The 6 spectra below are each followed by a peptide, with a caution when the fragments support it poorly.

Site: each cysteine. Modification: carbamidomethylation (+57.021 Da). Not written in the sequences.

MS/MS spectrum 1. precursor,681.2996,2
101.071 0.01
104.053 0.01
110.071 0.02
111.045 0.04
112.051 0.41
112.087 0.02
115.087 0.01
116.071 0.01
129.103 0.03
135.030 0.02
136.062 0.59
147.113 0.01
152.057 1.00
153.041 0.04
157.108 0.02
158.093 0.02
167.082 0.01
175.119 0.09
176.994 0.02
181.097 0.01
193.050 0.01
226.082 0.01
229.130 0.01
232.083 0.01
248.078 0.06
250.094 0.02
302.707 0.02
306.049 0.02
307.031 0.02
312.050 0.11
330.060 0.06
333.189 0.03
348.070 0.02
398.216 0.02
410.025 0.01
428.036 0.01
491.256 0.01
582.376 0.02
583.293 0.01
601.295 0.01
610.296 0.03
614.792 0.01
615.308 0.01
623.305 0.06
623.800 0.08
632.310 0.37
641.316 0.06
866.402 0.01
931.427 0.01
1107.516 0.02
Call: RTAS[Phospho]TATMESAR
Confidence: 60%
Could also be: RT[Phospho]ASTATMESAR (prob. 25%); something else (prob. 15%)
Too few site-determining ions to place the modification firmly.
Labelled peaks under the best match: 175.119 [y1]; 333.189 [y3]; 866.402 [y8]; 157.108 [y1-H2O]; 158.093 [y1-NH3]; 229.130 [y2-NH3]; 1107.516 [y11-H3PO4]; 398.216 [b4-H3PO4]; 931.427 [b9-H3PO4]; 632.310 [precursor-H3PO4^2]; 104.053 [M immonium]; 112.087 [R-NH3 immonium]

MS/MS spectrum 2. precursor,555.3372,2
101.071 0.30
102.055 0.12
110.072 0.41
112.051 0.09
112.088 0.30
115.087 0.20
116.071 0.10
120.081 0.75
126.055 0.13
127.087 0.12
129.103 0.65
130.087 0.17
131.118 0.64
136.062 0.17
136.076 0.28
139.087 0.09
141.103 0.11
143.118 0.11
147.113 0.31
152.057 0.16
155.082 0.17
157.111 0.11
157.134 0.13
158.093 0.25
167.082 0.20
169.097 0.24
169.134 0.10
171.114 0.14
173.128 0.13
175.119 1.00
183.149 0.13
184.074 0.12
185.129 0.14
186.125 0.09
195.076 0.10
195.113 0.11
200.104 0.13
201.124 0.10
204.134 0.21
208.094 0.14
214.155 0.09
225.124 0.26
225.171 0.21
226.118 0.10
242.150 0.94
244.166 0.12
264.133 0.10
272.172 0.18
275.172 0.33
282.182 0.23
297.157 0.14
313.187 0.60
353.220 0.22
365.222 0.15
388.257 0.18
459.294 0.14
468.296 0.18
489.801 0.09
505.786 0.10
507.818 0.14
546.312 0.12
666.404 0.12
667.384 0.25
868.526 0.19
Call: IQAIQPALAGK
Confidence: 99%
Formula: C50H88N14O14
Share of listed intensity explained: 37%
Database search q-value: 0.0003
Labelled peaks: 147.113 [y1]; 204.134 [y2]; 275.172 [y3]; 388.257 [y4]; 459.294 [y5]; 868.526 [y9]; 242.150 [b2]; 313.187 [b3]; 129.103 [y1-H2O]; 130.087 [y1-NH3]; 186.125 [y2-H2O]; 667.384 [y7-NH3]; 225.124 [b2-NH3]; 214.155 [a2]; 282.182 [internal-PAL]; 297.157 [internal-QPA]; 353.220 [internal-PALA]; 101.071 [Q immonium]

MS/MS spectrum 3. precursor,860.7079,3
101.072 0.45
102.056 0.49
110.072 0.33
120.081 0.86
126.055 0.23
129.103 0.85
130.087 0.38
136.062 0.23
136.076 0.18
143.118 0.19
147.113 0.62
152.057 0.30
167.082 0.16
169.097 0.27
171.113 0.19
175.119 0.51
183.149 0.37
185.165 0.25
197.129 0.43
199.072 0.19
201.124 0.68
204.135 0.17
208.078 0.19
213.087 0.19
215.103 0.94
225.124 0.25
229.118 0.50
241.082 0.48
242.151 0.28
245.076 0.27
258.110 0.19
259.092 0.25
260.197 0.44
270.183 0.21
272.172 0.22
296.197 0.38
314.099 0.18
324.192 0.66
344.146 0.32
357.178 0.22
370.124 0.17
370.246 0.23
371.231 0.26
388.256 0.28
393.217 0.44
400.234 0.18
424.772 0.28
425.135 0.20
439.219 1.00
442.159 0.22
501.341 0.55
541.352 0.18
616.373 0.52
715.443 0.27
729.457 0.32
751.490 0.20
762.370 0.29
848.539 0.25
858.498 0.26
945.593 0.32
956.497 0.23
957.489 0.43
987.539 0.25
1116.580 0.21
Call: [Gln->pyro-Glu]-QLVDLDEDS[Phospho]EQEEEELDLQLK
Confidence: 99%
Formula: C105H167N24O49P
Share of listed intensity explained: 42%
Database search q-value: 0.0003
Labelled peaks: 147.113 [y1]; 260.197 [y2]; 388.256 [y3]; 501.341 [y4]; 616.373 [y5]; 729.457 [y6]; 858.498 [y7]; 987.539 [y8]; 1116.580 [y9]; 225.124 [b2]; 324.192 [b3]; 439.219 [b4]; 129.103 [y1-H2O]; 130.087 [y1-NH3]; 370.246 [y3-H2O]; 371.231 [y3-NH3]; 197.129 [a2]; 296.197 [a3]; 344.146 [internal-DLD]; 357.178 [internal-DLQ]; 101.072 [Q immonium]; 102.056 [E immonium]

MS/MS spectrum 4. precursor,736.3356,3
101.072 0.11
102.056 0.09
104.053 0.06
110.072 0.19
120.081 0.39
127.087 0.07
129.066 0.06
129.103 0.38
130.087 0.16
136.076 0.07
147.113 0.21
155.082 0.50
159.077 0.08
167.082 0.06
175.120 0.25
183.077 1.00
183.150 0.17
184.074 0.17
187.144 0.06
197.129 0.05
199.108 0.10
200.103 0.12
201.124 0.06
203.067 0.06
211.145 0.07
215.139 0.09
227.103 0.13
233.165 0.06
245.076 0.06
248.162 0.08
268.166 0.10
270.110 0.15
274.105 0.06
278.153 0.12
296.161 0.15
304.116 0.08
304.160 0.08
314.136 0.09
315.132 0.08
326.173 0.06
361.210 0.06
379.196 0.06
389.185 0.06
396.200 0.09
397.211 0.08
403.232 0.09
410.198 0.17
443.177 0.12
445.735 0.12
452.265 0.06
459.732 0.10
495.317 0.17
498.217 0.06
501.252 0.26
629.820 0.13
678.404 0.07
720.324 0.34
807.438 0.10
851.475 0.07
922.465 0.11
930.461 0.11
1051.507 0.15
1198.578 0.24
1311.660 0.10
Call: [Acetyl]-S[Phospho]ALTSDAQLFEDEFKVER
Confidence: 95%
Formula: C93H144N23O37P
Share of listed intensity explained: 36%
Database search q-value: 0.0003
Labelled peaks: 175.120 [y1]; 304.160 [y2]; 403.232 [y3]; 807.438 [y6]; 922.465 [y7]; 1051.507 [y8]; 1198.578 [y9]; 1311.660 [y10]; 183.077 [b2-H3PO4]; 296.161 [b3-H3PO4]; 397.211 [b4-H3PO4]; 274.105 [internal-SDA]; 304.116 [internal-TSD]; 315.132 [internal-DAQ]; 101.072 [Q immonium]; 102.056 [E immonium]; 120.081 [F immonium]

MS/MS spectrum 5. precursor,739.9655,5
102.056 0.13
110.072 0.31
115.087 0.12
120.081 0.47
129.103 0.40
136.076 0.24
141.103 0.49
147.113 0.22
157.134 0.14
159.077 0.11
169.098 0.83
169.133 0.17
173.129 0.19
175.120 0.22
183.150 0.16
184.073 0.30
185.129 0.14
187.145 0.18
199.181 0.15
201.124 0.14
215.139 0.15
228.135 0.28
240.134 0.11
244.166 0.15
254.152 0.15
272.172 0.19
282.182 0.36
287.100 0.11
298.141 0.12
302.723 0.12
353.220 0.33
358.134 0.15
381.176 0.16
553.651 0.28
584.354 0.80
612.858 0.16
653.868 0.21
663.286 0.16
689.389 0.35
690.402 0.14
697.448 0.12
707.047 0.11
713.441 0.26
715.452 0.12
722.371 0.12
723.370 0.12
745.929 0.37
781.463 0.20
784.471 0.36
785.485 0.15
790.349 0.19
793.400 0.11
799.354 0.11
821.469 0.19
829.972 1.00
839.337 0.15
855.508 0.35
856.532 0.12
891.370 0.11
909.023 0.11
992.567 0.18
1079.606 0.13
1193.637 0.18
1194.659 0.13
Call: INGDAPS[Phospho]RPQT[Phospho]PAETLASAPALALNSHASLPSRPK
Confidence: 75%
Could also be: INGDAPS[Phospho]RPQTPAET[Phospho]LASAPALALNSHASLPSRPK (prob. 10%); INGDAPSRPQT[Phospho]PAET[Phospho]LASAPALALNSHASLPSRPK (prob. 5%)
Too few site-determining ions to place the modification firmly.
Labelled peaks under the best match: 147.113 [y1]; 244.166 [y2]; 584.354 [y5]; 697.448 [y6]; 784.471 [y7]; 855.508 [y8]; 992.567 [y9]; 1079.606 [y10]; 1193.637 [y11]; 653.868 [y12^2]; 689.389 [y13^2]; 745.929 [y14^2]; 829.972 [y16^2]; 553.651 [y16^3]; 228.135 [b2]; 891.370 [b8]; 129.103 [y1-H2O]; 821.469 [y16-NH3^2]; 793.400 [b8-H3PO4]; 799.354 [b15-H3PO4^2]; 839.337 [b15-H2O^2]; 141.103 [internal-AP-CO]; 157.134 [internal-LA-CO]; 159.077 [internal-AS]; 169.098 [internal-AP]; 173.129 [internal-SL-CO]; 185.129 [internal-LA]; 187.145 [internal-TL-CO]; 201.124 [internal-SL]; 215.139 [internal-TL]; 240.134 [internal-APA]; 282.182 [internal-PAL]; 287.100 [internal-NGD]; 298.141 [internal-PAE]; 353.220 [internal-APAL]; 358.134 [internal-NGDA]; 102.056 [E immonium]; 110.072 [H immonium]

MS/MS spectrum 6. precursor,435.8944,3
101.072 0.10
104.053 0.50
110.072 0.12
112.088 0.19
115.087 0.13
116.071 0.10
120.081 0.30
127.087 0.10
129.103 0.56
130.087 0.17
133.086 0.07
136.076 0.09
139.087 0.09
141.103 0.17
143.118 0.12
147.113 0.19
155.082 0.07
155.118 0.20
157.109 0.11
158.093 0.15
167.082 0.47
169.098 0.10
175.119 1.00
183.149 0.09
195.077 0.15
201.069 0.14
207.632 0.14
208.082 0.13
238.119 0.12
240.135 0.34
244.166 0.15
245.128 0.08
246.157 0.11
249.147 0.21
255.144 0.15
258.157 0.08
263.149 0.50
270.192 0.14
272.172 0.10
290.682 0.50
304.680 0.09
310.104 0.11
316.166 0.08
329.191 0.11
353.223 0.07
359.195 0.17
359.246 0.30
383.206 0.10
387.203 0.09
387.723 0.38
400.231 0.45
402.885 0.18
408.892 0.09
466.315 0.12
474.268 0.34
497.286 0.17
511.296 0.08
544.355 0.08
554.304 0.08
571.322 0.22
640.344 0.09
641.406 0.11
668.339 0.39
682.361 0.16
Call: RLTIS[Phospho]TGPGAPR
Confidence: 45%
Could also be: RLT[Phospho]ISTGPGAPR (prob. 40%); RLTIST[Phospho]GPGAPR (prob. 15%)
Too few site-determining ions to place the modification firmly.
Labelled peaks under the best match: 175.119 [y1]; 272.172 [y2]; 400.231 [y4]; 497.286 [y5]; 249.147 [y5^2]; 554.304 [y6]; 270.192 [b2]; 157.109 [y1-H2O]; 158.093 [y1-NH3]; 255.144 [y2-NH3]; 383.206 [y4-NH3]; 127.087 [b2-NH3^2]; 466.315 [b4-H2O]; 112.088 [R-NH3 immonium]

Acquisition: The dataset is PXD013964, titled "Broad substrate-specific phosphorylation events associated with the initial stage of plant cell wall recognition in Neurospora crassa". The sample is from Neurospora crassa. Experimental condition: strain: FGSC 2489; genotype: wild type; medium: Vogel's salts, pre-grown on 2% sucrose; treatment: D-xylose; dose: 2 mM; time: 2 minute; extract: IMAC phosphopeptide enrichment. Protease used: trypsin. The instrument in this experiment was Q Exactive.